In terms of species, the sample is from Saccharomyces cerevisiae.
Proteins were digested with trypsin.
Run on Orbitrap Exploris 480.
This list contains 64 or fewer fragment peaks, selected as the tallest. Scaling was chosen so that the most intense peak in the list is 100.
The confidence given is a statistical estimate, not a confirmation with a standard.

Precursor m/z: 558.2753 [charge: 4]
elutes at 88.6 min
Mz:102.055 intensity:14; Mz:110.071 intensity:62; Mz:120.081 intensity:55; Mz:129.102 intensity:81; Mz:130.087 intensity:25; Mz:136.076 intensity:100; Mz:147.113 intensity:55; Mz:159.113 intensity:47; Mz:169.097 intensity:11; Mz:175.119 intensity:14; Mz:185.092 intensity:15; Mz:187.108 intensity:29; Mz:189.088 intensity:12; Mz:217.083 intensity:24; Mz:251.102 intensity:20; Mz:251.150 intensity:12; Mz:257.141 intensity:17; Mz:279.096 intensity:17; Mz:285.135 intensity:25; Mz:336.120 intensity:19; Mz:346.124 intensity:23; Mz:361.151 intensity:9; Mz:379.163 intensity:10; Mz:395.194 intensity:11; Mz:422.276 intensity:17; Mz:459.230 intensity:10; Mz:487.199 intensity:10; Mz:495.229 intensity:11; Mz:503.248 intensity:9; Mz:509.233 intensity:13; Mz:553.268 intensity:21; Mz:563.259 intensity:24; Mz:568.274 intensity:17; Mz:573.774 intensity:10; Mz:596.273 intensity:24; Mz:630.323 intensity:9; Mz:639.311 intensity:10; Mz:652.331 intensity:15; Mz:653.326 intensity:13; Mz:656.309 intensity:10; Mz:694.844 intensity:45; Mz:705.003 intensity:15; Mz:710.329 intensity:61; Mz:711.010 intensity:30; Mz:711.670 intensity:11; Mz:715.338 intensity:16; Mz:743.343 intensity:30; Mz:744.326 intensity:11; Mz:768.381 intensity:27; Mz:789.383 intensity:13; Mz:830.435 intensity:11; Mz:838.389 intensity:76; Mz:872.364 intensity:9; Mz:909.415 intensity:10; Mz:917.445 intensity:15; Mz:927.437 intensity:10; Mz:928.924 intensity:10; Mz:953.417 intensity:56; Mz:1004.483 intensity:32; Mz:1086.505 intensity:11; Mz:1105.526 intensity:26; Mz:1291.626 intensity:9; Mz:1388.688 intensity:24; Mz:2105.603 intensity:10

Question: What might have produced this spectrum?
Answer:
1) VSEELHFPSVTSGAHDDFKK	very strong

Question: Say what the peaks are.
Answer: 102.055 imm(E), 110.071 imm(H), 120.081 imm(F), 129.102 y1-H2O, 130.087 y1-NH3, 147.113 y1, 159.113 a2, 169.097 b2-H2O, 185.092 internal-PS, 187.108 b2, 189.088 internal-TS, 217.083 internal-SE, 251.150 internal-LH, 257.141 internal-HF-CO, 285.135 internal-HF, 346.124 internal-SEE, 395.194 y6++, 422.276 y3, 459.230 y8++, 509.233 internal-EELH, 553.268 y10++, 652.331 y5, 694.844 y13++, 711.010 y19+++, 768.381 y14++, 789.383 y6, 838.389 b16-H2O++, 917.445 y8, 1004.483 y9, 1105.526 y10, 1291.626 y12, 1388.688 y13